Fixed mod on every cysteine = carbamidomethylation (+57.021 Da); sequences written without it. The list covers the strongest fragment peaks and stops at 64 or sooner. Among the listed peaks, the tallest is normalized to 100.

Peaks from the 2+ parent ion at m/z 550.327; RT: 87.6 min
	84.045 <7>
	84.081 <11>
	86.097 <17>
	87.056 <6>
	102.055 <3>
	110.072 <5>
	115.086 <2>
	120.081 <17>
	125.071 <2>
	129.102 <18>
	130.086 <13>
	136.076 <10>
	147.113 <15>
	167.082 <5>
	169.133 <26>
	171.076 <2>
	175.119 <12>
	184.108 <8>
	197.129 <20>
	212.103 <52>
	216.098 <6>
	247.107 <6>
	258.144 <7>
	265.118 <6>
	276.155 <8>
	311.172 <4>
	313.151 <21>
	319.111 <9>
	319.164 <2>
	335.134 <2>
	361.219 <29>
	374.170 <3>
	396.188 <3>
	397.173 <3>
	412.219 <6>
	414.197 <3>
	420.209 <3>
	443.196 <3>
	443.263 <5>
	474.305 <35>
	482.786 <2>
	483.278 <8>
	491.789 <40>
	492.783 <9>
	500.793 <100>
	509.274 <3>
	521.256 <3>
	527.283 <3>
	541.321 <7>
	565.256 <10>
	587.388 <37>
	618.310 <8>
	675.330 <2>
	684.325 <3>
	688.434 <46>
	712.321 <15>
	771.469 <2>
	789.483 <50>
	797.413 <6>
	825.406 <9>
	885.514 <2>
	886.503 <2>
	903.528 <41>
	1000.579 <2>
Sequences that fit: {"VPNTTLISVR": 0.99}
Mods: none | Chemical formula: C48H86N14O15 | Calculated mass: 1098.6397 Da | Backbone bonds with an ion: 8 of 9 | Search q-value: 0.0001 | Precursor neutral mass: 1098.639 Da | Residues whose order the peaks leave open: S8-V9
Assignments: 86.097 imm. L/I; 87.056 imm. N; 169.133 a2; 175.119 y1; 184.108 internal PN-CO; 197.129 b2; 212.103 internal PN; 216.098 internal NT; 311.172 b3; 313.151 internal PNT; 361.219 y3; 412.219 b4; 414.197 internal PNTT; 443.263 y8-H2O(2+); 474.305 y4; 491.789 y9-H2O(2+); 500.793 y9(2+); 527.283 internal PNTTL; 541.321 parent-H2O(2+); 587.388 y5; 688.434 y6; 771.469 y7-H2O; 789.483 y7; 885.514 y8-H2O; 886.503 y8-NH3; 903.528 y8; 1000.579 y9

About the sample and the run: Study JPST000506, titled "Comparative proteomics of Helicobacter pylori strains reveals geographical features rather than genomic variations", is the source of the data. Enzymatic digestion was performed using trypsin.